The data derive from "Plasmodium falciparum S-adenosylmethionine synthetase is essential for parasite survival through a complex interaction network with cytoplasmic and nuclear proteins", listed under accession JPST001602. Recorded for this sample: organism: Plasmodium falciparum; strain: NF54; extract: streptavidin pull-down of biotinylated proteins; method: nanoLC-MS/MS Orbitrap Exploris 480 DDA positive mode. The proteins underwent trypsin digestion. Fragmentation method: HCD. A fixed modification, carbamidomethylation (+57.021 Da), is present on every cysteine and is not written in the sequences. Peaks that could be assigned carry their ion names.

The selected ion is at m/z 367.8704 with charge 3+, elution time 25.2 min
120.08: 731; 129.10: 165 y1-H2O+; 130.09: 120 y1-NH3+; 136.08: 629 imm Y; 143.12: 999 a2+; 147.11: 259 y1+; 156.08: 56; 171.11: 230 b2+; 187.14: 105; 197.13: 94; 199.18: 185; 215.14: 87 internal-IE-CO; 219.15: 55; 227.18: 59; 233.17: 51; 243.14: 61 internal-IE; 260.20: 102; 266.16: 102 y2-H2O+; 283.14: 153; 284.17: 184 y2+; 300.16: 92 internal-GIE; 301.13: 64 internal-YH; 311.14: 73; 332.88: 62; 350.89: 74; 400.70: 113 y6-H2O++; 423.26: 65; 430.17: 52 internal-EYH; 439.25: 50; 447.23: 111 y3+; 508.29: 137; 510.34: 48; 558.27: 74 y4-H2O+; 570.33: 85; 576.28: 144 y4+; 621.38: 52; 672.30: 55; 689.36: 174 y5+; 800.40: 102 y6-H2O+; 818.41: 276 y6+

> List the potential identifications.
LGIEIEYHK
Confidence: confident, 99%